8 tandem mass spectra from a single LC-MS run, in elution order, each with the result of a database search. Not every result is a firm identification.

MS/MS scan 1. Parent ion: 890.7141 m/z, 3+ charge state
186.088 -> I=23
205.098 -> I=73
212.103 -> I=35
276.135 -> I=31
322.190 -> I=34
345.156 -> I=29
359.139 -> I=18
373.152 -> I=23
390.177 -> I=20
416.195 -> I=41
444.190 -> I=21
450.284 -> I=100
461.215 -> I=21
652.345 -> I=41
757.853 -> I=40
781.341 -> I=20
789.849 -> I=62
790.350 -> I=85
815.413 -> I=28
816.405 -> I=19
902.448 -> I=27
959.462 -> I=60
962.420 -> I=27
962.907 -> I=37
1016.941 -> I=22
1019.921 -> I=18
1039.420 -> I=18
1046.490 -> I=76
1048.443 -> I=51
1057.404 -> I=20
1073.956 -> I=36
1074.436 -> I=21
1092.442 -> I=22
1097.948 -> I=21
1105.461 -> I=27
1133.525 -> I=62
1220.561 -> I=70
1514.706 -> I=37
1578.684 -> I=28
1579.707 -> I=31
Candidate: FGANANGN[+0.9840]GNSSPNM[+15.9949]SSSGSYSDFRK
ID confidence: 0.65
Other candidates: FGANANGNGN[+0.9840]SSPNM[+15.9949]SSSGSYSDFRK (confidence 0.30)
Localization is not certain.
Assignments (best match):
450.284,y3
652.345,y5
815.413,y6
902.448,y7
959.462,y8
1046.490,y9
1133.525,y10
1220.561,y11
1578.684,y14
789.849,y14++
962.420,y18++
1019.921,y19++
1048.443,y20++
1105.461,y21++
205.098,b2
276.135,b3
390.177,b4
461.215,b5
1092.442,b12
757.853,y14-CH4SO++
781.341,y14-NH3++
373.152,b4-NH3
444.190,b5-NH3
1074.436,b12-H2O
186.088,int(AN)
212.103,int(PN)
359.139,int(PNM[+15.9949])
790.350,y14++ M+1

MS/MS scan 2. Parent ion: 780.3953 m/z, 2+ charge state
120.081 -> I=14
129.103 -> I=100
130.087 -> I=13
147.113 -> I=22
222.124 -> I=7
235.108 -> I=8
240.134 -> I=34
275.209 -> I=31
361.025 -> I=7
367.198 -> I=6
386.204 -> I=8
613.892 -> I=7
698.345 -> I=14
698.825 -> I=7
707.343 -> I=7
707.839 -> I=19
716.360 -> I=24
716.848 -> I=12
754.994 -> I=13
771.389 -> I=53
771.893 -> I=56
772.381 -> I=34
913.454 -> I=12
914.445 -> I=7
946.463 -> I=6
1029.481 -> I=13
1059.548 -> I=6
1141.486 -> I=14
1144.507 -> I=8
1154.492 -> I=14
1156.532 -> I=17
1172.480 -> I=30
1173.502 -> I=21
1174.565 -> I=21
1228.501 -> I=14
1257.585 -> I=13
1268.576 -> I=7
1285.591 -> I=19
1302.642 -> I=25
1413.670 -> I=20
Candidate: EKQDLMEFEIKK with a sodium ion in place of a proton (+21.982 Da) (unlocalised)
ID confidence: 0.90
Other candidates: none found
Assignments:
147.113,y1
275.209,y2
946.463,y7
1059.548,y8
1174.565,y9
1302.642,y10
386.204,b3
1172.480,b9
1285.591,b10
1413.670,b11
707.343,b11++
129.103,y1-H2O
130.087,y1-NH3
240.134,b2-H2O
1154.492,b9-H2O
698.345,b11-H2O++
698.825,b11-NH3++
1257.585,a10
771.389,prec-H2O++
771.893,prec-NH3++
120.081,Imm-F

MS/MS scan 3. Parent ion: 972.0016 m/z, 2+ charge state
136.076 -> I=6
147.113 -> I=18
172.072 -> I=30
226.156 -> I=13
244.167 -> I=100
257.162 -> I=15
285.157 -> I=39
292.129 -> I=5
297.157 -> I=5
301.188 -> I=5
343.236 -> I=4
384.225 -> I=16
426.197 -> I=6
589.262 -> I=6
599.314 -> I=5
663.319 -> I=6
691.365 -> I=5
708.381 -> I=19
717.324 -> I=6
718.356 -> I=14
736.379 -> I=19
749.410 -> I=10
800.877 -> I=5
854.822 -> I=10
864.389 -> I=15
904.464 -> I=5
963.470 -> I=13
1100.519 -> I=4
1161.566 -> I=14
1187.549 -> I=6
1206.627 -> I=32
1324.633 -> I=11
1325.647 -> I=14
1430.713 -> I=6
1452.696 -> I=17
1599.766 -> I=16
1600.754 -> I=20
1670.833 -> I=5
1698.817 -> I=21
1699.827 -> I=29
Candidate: GNIVQSHPAQEYQFVPK isolated at M+1
ID confidence: 0.99
Other candidates: none found
Assignments:
147.113,y1
244.167,y2
343.236,y3
1206.627,y10
1430.713,y12
172.072,b2
285.157,b3
384.225,b4
599.314,b6
736.379,b7
904.464,b9
1161.566,b11
1324.633,b12
1452.696,b13
1599.766,b14
1698.817,b15
226.156,y2-H2O
718.356,b7-H2O
257.162,a3
708.381,a7
1670.833,a15
292.129,int(YQ)
297.157,int(PAQ)
426.197,int(PAQE)
589.262,int(PAQEY)
717.324,int(PAQEYQ)
136.076,Imm-Y
1325.647,b12 M+1
1699.827,b15 M+1

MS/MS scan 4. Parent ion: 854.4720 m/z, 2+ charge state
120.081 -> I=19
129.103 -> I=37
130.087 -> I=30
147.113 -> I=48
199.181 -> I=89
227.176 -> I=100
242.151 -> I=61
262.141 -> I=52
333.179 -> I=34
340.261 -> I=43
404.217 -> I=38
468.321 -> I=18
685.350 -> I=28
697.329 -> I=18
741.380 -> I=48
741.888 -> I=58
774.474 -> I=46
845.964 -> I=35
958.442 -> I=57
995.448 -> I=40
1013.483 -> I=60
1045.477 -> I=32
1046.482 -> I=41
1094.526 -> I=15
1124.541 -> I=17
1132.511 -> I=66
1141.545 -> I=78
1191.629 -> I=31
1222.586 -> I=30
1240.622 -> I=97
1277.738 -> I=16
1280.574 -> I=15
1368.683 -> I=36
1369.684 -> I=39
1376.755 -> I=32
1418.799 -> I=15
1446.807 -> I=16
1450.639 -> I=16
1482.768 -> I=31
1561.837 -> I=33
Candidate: unidentified

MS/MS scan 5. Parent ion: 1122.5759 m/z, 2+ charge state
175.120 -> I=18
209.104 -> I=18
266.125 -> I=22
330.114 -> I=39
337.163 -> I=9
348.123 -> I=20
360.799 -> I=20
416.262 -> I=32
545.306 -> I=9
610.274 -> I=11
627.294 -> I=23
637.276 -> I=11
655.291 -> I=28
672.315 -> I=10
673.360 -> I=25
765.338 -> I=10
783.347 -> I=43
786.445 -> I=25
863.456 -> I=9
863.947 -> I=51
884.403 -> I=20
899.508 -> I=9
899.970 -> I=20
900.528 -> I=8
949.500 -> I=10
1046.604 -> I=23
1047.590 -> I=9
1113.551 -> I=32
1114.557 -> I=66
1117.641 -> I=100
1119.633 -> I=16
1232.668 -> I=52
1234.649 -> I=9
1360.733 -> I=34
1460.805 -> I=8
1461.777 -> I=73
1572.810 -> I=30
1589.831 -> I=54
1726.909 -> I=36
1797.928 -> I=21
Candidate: ESMVAHQTQN[+0.9840]AFLLQEIQR
ID confidence: 0.90
Other candidates: none found
Assignments:
175.120,y1
416.262,y3
545.306,y4
673.360,y5
786.445,y6
1046.604,y8
1117.641,y9
1232.668,y10
1360.733,y11
1461.777,y12
1589.831,y13
1726.909,y14
863.947,y14++
1797.928,y15
348.123,b3
655.291,b6
783.347,b7
884.403,b8
1572.810,y13-NH3
330.114,b3-H2O
637.276,b6-H2O
765.338,b7-H2O
627.294,a6
1113.551,prec-H2O++
209.104,int(AH)
266.125,int(HQ)
337.163,int(AHQ)

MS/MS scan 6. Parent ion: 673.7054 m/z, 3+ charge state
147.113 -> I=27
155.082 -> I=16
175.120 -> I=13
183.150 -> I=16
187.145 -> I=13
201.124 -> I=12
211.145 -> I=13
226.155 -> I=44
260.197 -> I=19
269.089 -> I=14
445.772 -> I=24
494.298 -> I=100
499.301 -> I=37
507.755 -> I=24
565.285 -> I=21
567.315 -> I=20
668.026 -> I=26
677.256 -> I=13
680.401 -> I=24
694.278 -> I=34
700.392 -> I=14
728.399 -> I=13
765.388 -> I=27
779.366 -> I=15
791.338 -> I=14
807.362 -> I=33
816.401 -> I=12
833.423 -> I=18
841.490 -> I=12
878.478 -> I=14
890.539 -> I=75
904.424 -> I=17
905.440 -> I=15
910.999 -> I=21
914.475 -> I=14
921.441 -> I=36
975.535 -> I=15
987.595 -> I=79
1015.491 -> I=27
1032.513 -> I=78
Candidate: QASQQELPKPPILSGYLK plus a sodium ion in place of a proton (+21.982 Da), site not determined
ID confidence: 0.90
Other candidates: none found
Assignments:
147.113,y1
260.197,y2
567.315,y5
680.401,y6
890.539,y8
445.772,y8++
987.595,y9
494.298,y9++
694.278,b6
807.362,b7
904.424,b8
1032.513,b9
565.285,b10++
677.256,b6-NH3
1015.491,b9-NH3
507.755,b9-H2O++
779.366,a7
668.026,prec-NH3+++
183.150,int(LP-CO)
201.124,int(LS)
211.145,int(LP)
226.155,int(PK)

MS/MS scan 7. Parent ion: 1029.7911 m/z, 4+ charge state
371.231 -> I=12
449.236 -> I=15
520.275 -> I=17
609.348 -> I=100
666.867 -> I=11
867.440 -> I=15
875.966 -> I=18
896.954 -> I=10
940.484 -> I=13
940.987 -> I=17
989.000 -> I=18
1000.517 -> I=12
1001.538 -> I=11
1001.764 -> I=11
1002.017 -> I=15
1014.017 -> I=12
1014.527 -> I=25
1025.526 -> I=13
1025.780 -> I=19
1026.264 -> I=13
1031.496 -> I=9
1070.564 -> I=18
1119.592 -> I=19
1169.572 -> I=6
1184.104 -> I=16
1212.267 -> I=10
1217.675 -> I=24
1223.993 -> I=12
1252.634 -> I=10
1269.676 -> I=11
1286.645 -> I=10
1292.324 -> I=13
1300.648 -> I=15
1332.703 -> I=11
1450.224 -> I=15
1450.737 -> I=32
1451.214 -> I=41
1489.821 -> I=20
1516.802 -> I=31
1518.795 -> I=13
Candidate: IKELESSRPVETFPHEFLWTEEVN[+0.9840]SRDLLIASQSK
ID confidence: 0.90
Other candidates: none found
Assignments:
449.236,y4
520.275,y5
1217.675,y11
609.348,y11++
1332.703,y12
666.867,y12++
989.000,y17++
1300.648,y22++
867.440,y22+++
1292.324,y33+++
371.231,b3
1516.802,b13
875.966,b15++
940.484,b16++
1014.017,b17++
1070.564,b18++
1450.224,b24++
1025.526,prec-NH3++++
940.987,b16++ M+1
1014.527,b17++ M+1
1025.780,prec-NH3++++ M+1
1450.737,b24++ M+1

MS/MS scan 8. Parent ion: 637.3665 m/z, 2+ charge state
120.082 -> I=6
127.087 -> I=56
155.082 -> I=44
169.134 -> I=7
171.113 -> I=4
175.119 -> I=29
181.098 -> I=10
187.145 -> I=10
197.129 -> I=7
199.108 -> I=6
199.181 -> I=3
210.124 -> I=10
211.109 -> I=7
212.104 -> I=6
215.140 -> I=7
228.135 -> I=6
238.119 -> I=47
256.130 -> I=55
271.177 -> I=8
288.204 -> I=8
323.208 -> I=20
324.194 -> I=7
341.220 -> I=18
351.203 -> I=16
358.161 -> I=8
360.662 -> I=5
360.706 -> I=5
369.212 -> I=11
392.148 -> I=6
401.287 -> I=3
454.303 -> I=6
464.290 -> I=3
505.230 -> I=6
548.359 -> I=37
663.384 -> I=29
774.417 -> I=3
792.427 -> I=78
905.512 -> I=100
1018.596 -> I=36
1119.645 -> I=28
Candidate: none found

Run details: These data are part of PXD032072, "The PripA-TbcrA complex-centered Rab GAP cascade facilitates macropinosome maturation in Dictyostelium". Taxon: Dictyostelium discoideum. Digestion protease: trypsin. The peptide ions were fragmented by HCD; the mass spectrometer was Q Exactive.